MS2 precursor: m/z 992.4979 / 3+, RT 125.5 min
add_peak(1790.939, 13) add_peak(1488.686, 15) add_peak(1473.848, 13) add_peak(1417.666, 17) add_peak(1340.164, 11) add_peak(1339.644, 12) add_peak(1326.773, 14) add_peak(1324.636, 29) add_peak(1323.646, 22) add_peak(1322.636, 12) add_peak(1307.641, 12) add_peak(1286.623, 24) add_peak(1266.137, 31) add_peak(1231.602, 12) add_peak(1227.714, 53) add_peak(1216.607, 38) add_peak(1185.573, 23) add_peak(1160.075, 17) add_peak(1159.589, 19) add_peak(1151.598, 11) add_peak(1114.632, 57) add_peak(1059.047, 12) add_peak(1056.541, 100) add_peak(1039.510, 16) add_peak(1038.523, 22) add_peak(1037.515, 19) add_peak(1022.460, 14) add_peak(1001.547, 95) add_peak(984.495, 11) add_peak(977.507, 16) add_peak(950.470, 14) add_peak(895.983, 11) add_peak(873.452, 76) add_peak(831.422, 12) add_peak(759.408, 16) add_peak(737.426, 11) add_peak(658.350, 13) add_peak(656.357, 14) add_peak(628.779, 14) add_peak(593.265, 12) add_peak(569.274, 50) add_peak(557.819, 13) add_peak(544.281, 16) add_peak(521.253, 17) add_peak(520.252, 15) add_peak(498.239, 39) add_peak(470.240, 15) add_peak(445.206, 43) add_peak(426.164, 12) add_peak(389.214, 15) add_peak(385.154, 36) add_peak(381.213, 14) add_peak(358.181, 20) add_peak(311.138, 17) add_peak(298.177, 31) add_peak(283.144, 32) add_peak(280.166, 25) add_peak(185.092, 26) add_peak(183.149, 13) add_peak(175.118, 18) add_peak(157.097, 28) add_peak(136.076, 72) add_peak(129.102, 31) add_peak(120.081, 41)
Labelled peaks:
m/z 120.081: F immonium
m/z 136.076: Y immonium
m/z 157.097: a2
m/z 175.118: y1
m/z 185.092: b2
m/z 280.166: b3-H2O
m/z 298.177: b3
m/z 358.181: PLM(ox) internal
m/z 381.213: b4-CH4SO
m/z 445.206: b4
m/z 544.281: b5
m/z 557.819: y10++
m/z 737.426: y13++
m/z 759.408: y7
m/z 873.452: y8
m/z 895.983: y16++
m/z 977.507: y17++
m/z 1001.547: y9
m/z 1022.460: b9
m/z 1059.047: y18++
m/z 1114.632: y10
m/z 1159.589: y20++
m/z 1227.714: y11
m/z 1266.137: b22++
m/z 1326.773: y12
m/z 1339.644: y23++
m/z 1473.848: y13
m/z 1790.939: y16
Candidates:
  SPLM(ox)VNSNYYAMDFVLIKNTNVQAAR (prob. 99%)
PTMs: oxidation on M4; Formula: C131H207N35O40S2; Theoretical neutral mass: 2974.4681 Da; Precursor error: +1.3 ppm; Matched intensity: 51%; Bonds covered: 17 of 25; Species: Mus musculus; Order taken from the database: S1-P2, S7-N8, A11-D13, T20-V22, Q23-A25

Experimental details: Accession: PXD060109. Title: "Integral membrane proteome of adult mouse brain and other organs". Taxon: Mus musculus. The sample: genotype: wild type; material: heart; extract: integral membrane fraction (carbonate-extracted); time: adult. Proteins were proteolysed with trypsin.